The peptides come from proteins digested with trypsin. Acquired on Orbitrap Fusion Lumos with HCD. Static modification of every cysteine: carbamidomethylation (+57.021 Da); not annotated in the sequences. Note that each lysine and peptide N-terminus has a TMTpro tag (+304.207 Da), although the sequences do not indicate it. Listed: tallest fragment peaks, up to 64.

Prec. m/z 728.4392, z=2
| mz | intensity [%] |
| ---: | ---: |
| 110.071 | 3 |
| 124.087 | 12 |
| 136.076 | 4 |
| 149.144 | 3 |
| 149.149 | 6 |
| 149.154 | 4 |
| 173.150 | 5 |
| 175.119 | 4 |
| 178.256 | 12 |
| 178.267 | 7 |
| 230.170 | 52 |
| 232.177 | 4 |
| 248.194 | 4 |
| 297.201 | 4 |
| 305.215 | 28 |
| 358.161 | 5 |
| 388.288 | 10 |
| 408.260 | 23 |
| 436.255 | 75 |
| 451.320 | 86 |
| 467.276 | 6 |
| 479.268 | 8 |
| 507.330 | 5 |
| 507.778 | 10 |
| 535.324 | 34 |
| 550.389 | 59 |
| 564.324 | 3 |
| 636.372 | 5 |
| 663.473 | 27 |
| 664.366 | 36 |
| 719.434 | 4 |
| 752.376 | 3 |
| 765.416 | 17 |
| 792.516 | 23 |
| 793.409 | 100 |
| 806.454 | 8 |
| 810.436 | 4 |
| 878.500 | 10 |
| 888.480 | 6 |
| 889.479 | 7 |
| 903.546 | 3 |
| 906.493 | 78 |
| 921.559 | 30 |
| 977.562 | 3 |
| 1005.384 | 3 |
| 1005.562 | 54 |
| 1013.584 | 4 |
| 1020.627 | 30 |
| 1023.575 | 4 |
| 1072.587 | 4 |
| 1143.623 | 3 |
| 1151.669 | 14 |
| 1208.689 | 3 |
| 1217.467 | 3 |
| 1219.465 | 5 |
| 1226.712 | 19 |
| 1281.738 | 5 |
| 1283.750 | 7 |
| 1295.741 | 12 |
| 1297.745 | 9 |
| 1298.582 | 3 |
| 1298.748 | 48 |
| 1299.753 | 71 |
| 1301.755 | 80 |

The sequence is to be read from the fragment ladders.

Neutral precursor mass: 1454.864 Da, from m/z 728.4392 at charge 2+.

The y ions, taken from the C-terminus, build up from water plus a proton (19.018):
y1 451.320: +432.302 = K(+304.21)
y2 550.389: +99.069 = V
y3 663.473: +113.084 = L/I
y4 792.516: +129.043 = E
y5 921.559: +129.043 = E
y6 1020.627: +99.068 = V
Beyond the last y ion, up to the whole peptide (MH+): 435.24 = M with the terminal +304.21

b ladder as read from the N-terminus, with a proton (1.007) as the base:
b1 436.255: +435.248 = M with the terminal +304.21
b2 535.324: +99.069 = V
b3 664.366: +129.042 = E
b4 793.409: +129.043 = E
b5 906.493: +113.084 = L/I
b6 1005.562: +99.069 = V
MH+ less water exceeds the last b ion by 432.30, corresponding to K(+304.21)

This spectrum was matched to MVEEIVK, which has a computed mass of 1454.866 Da. The steps do not tell L from I, so the letters chosen there are not shown by the ladders.

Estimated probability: 0.99
Peak labels: b4 = 793.409 | y1 = 451.320 | b5 = 906.493 | b1 = 436.255 | y2 = 550.389 | b6 = 1005.562 | b3 = 664.366 | b2 = 535.324 | y6 = 1020.627 | y5 = 921.559 | cleaved tag = 305.215 | y3 = 663.473 | a1 = 408.260 | y4 = 792.516 | a4 = 765.416 | a5 = 878.500 | b5-H2O = 888.480 | a2 = 507.330 | internal VEE = 358.161 | a3 = 636.372 | p-H2O²⁺ = 719.434 | y5-H2O = 903.546 | a6 = 977.562